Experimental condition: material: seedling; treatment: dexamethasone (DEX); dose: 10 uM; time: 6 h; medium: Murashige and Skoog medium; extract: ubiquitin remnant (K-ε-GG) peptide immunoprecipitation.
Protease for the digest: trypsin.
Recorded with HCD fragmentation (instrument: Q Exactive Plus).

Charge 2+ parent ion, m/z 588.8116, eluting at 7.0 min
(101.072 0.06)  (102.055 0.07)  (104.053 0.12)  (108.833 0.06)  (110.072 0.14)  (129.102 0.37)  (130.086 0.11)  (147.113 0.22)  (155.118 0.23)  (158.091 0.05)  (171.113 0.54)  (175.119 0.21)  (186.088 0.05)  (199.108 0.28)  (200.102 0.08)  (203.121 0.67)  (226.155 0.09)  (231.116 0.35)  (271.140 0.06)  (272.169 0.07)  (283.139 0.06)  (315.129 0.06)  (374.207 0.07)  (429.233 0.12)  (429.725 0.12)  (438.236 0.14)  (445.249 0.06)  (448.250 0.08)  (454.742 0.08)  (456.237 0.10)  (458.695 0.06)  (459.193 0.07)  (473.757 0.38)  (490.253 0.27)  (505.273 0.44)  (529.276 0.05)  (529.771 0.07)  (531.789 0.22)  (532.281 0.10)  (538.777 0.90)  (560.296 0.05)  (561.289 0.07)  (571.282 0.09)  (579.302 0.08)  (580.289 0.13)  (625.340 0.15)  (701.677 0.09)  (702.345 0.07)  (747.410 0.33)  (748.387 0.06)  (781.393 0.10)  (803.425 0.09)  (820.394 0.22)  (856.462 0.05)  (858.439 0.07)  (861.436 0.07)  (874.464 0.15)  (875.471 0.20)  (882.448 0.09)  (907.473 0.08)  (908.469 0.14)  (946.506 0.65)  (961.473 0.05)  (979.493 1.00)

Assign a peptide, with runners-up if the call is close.
  VMAQK(gg)GSSVR | 0.99

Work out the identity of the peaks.
101.07 = Imm-Q | 104.05 = Imm-M | 158.09 = y1-NH3 | 175.12 = y1 | 203.12 = a2 | 231.12 = b2 | 374.21 = y6 2+ | 429.23 = y7-H2O 2+ | 429.73 = y7-NH3 2+ | 438.24 = y7 2+ | 448.25 = y4 | 473.76 = y8 2+ | 505.27 = y5 | 747.41 = y6 | 858.44 = y7-NH3 | 875.47 = y7 | 946.51 = y8

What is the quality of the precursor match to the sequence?
The mass error is +0.5 ppm, as the calculated m/z is 588.8113.

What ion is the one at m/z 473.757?
Peak at m/z 473.757, assigned y8 2+: the last 8 residues (AQKGSSVR), charge 2+.

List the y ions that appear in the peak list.
y1, y4, y5, y6, y7 and y8.

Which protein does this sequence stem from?
Probable cytosolic oligopeptidase A (CYOP, Q949P2), residues 443 to 452; it is shared, with other genes numbering 5.